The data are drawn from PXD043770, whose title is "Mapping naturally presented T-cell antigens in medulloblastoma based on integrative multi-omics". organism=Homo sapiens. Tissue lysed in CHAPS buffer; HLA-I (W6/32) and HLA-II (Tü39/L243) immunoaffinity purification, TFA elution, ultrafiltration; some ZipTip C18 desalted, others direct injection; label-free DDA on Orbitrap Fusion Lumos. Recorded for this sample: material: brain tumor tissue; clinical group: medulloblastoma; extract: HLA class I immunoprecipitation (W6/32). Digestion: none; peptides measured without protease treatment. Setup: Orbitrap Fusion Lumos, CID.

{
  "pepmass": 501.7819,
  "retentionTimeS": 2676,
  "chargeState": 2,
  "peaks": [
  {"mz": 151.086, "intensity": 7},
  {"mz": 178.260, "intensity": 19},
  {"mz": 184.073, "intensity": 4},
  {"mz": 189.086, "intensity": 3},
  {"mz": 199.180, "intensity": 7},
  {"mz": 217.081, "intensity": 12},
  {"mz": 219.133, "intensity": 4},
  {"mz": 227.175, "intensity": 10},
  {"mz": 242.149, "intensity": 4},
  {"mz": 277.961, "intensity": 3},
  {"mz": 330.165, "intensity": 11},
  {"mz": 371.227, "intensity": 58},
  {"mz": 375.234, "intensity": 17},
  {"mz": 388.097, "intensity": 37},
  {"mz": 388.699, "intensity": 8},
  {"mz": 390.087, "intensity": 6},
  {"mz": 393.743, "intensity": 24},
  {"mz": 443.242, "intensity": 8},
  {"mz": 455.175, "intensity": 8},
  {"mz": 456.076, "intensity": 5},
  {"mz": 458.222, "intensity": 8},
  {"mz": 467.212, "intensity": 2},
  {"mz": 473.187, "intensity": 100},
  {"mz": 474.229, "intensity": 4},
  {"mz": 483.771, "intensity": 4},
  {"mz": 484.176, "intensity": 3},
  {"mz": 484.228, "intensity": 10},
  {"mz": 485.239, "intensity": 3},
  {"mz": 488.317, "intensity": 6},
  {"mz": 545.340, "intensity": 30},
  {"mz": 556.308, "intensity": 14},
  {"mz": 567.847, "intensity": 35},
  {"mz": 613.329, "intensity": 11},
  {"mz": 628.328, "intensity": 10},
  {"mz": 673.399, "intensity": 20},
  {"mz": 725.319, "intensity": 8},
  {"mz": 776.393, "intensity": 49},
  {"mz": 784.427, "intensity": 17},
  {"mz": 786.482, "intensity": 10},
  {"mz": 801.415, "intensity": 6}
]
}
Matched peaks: y5 = 545.340 | y7^2 = 393.743 | y6 = 673.399 | y3 = 375.234 | b7 = 784.427 | b2 = 217.081 | b3 = 330.165 | b6 = 628.328 | y7 = 786.482 | b4 = 458.222 | b8^2 = 443.242 | y4 = 488.317 | y2 = 219.133 | a2 = 189.086
Possible peptides:
* SEIQGLRTV	0.99
Modifications: none
Formula: C42H75N13O15
Calculated mass: 1001.5506 Da
Precursor mass error: -1.3 ppm
Cleavages seen: 7 of 8
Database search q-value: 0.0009
From protein: Multiple PDZ domain protein (MPDZ, O75970)
Position in protein: 1855-1863
Species: Homo sapiens
Stretches of unproven order: S1-E2